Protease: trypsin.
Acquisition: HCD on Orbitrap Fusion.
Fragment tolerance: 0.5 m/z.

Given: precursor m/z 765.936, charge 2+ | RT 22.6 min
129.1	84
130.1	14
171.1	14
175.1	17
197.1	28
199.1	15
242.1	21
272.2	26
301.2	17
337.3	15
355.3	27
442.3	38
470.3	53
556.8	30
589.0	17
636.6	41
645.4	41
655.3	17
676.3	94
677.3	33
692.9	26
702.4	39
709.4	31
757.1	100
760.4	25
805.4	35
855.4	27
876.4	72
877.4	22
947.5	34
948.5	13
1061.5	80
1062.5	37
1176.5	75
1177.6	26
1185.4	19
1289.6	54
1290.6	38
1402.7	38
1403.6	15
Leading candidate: KLLDNAAEPYRIK
Match probability: 99%
Calculated mass: 1529.8566 Da | Explained intensity: 83% | Cleavages seen: 8 of 12 | Measured neutral mass: 1529.857 Da | Stretches of unproven order: P9-K13
Identified fragments:
  757.1 precursor-H2O++
  676.3 y5
  129.1 y1-H2O
  1061.5 y9
  1176.5 y10
  876.4 y7
  1289.6 y11
  470.3 b4
  645.4 y11++
  702.4 y12++
  1290.6 y11 isotope
  1402.7 y12
  442.3 a4
  1062.5 y9 isotope
  805.4 y6
  947.5 y8
  677.3 y5 isotope
  709.4 b7-NH3
  355.3 b3
  855.4 b8
  692.9 b12++ or y12-H2O++
  1177.6 y10 isotope
  877.4 y7 isotope
  242.1 b2
  655.3 b6
  589.0 y10++
  1403.6 y12 isotope
  337.3 b3-H2O
  948.5 y8 isotope